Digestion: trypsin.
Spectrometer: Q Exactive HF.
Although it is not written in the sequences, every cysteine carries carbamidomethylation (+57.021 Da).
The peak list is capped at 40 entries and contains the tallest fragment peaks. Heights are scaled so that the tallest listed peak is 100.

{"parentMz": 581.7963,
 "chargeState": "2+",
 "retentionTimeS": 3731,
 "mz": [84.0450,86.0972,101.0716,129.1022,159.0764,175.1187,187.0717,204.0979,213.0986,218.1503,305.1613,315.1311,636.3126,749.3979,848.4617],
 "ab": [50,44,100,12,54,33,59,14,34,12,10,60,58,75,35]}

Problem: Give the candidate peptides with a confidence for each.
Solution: DAQVIAENFR (confidence 99%)

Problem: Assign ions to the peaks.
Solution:
mz,ion
84.0450,E-18 immonium
86.0972,L/I immonium
101.0716,Q immonium
159.0764,a2
175.1187,y1
187.0717,b2
305.1613,y2-17
315.1311,b3
636.3126,y5
749.3979,y6
848.4617,y7

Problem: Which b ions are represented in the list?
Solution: b2 and b3.